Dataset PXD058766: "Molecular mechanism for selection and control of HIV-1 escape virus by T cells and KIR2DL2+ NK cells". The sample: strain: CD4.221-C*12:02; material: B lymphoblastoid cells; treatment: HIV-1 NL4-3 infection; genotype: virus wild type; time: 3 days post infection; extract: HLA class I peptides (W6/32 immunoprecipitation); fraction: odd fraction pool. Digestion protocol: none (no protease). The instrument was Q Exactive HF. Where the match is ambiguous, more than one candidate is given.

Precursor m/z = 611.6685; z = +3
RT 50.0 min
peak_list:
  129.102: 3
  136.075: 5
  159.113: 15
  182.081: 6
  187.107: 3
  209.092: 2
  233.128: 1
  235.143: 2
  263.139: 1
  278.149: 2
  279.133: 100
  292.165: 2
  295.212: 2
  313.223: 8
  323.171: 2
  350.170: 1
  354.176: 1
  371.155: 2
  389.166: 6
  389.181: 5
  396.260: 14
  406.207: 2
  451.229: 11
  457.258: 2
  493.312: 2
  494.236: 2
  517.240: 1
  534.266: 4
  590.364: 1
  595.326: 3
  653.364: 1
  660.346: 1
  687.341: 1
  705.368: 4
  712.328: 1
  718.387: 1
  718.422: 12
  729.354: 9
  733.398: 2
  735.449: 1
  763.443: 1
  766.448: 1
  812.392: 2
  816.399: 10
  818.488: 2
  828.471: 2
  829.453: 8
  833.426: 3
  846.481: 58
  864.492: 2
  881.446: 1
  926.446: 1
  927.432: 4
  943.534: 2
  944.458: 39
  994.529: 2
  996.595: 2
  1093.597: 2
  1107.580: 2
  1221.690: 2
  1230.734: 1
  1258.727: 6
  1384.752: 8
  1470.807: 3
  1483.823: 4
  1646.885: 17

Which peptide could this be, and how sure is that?
SVYVYKVLKQVHPDTG
Estimated probability: 0.99

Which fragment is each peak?
389.166 y4
881.446 y8
994.529 y9
1093.597 y10
1221.690 y11
1384.752 y12
1483.823 y13
1646.885 y14
187.107 b2
350.170 b3
371.155 y4-H2O
159.113 a2
136.075 Imm-Y

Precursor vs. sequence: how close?
The calculated value is m/z 611.6684, and the resulting error is +0.2 ppm.

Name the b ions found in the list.
b2 and b3.